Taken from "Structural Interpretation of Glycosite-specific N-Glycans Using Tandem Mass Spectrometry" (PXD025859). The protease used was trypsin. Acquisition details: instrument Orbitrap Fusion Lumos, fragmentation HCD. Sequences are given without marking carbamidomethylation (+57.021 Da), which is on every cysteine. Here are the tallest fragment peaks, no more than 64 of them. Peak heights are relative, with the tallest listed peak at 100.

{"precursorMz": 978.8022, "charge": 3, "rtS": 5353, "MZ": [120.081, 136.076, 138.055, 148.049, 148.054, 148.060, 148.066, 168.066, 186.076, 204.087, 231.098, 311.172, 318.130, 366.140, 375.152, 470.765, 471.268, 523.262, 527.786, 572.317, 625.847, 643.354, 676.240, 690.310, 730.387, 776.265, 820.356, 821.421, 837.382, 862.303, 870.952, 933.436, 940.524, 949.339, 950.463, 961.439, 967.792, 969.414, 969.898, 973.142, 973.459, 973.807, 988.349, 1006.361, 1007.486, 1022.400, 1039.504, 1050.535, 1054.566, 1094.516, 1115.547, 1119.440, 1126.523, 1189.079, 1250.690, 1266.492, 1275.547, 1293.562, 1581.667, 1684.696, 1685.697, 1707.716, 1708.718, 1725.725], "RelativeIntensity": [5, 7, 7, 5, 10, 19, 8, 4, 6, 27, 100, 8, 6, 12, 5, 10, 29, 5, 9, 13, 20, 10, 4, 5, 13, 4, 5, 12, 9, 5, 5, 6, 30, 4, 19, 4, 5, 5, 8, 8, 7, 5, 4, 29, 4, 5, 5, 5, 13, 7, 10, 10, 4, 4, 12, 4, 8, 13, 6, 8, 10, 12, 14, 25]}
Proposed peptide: SESDSAGTTWTAVFDEPVNPLSATPGAAR
Confidence: 90%
Mods: none; Bonds covered: 10 of 28; Protein: Serine/threonine-protein phosphatase 6 regulatory subunit 2 (Ppp6r2, Q8R3Q2); Protein positions: 679-707; Neutral mass: 2933.385 Da
Ion assignments: 120.081 imm. F, 311.172 int(PVN), 470.765 y10 2+, 471.268 y5, 527.786 y11 2+, 572.317 y6, 625.847 y13 2+, 643.354 y7, 730.387 y8, 821.421 y16 2+, 870.952 y17 2+, 940.524 y10, 1022.400 b10, 1054.566 y11, 1250.690 y13, 1275.547 b13-H2O, 1293.562 b13, 1684.696 b16, 1685.697 b16 iso1